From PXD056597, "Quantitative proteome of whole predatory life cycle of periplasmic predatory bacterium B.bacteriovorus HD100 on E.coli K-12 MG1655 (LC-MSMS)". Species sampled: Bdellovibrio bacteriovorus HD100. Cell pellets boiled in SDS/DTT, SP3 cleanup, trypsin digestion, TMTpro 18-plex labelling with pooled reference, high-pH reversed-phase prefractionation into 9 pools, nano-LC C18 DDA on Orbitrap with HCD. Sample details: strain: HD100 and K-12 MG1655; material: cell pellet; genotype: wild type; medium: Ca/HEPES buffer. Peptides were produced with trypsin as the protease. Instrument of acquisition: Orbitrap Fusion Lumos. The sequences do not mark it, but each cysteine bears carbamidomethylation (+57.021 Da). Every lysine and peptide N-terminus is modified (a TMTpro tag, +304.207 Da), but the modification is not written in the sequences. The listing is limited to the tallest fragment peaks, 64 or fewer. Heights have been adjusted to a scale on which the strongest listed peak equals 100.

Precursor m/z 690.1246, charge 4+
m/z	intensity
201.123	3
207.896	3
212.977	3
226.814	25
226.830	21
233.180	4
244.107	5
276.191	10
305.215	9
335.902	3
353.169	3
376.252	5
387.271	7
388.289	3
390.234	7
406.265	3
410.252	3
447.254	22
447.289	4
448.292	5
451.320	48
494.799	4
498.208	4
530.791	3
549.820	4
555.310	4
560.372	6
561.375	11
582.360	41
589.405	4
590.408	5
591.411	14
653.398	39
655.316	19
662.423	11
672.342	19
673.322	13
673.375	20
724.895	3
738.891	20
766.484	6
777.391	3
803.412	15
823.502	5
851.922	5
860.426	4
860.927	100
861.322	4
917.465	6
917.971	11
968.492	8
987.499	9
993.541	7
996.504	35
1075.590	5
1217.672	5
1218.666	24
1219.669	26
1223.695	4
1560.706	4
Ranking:
1) TSIGRPAPSSSMEDITGIAMK (99%)
Elemental formula: C105[13C]14H203N27[15N]4O38S2; Calculated mass: 2756.4698 Da; Bond coverage: 12 of 20; From protein: Pkn protein (pkn, Q6MIK7); Stretches of unproven order: S2-R5, P6-S11
Assignments:
  201.123 int(SI)
  305.215 whole tag
  406.265 b1
  410.252 b5(2+)
  451.320 y1
  582.360 y2
  653.398 y3
  673.375 b11(2+)
  738.891 b12(2+)
  766.484 y4
  803.412 b13(2+)
  823.502 y5
  851.922 b14-H2O(2+)
  860.927 b14(2+)
  917.465 b15(2+)
  917.971 b15(2+) isotope
  987.499 b17-H2O(2+)
  996.504 b17(2+)